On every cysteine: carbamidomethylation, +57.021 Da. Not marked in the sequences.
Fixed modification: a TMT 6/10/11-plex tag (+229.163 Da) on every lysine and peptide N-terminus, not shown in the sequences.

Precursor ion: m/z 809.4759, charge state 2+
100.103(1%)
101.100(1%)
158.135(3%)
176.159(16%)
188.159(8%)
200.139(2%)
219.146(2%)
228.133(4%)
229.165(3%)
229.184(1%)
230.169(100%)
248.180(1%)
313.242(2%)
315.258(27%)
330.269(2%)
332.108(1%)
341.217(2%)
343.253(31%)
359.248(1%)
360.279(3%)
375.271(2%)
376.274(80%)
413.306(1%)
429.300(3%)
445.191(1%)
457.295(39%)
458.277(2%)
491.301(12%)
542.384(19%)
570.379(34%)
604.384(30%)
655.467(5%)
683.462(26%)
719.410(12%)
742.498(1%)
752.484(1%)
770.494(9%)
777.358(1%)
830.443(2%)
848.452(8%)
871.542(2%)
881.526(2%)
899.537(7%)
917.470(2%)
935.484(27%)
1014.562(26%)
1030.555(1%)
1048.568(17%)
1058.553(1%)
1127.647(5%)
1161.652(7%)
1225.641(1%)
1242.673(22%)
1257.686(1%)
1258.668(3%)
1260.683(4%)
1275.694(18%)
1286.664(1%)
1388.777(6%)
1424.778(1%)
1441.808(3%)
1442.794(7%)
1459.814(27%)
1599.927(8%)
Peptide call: INLLSEDLDK
Confidence in the match: confident
Runners-up: none
Mods: only the fixed ones | Theoretical neutral mass: 1616.9391 Da | Error: -1.1 ppm | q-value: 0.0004 | Protein match: Tropomyosin (NEMVEDRAFT_v1g109978, A7S9G3) | Observed mass: 1616.937 Da | Residues whose order the peaks leave open: none
Matched peaks: int NL-28 at 200.139 | int NL at 228.133 | intact tag at 230.169 | a1 at 315.258 | int SED at 332.108 | int NLL at 341.217 | b1 at 343.253 | y1-17 at 359.248 | y1 at 376.274 | a2 at 429.300 | int LSED at 445.191 | b2 at 457.295 | y2 at 491.301 | a3 at 542.384 | b3 at 570.379 | y3 at 604.384 | a4 at 655.467 | b4 at 683.462 | y4 at 719.410 | a5 at 742.498 | b5-18 at 752.484 | b5 at 770.494 | y5-18 at 830.443 | y5 at 848.452 | a6 at 871.542 | b6-18 at 881.526 | b6 at 899.537 | y6-18 at 917.470 | y6 at 935.484 | b7 at 1014.562 | y7-18 at 1030.555 | y7 at 1048.568 | b8 at 1127.647 | y8 at 1161.652 | b9-17 at 1225.641 | b9 at 1242.673 | y9-18 at 1257.686 | y9-17 at 1258.668 | y9 at 1275.694

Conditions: Species: Nematostella vectensis. Protease: trypsin. Acquired on Q Exactive.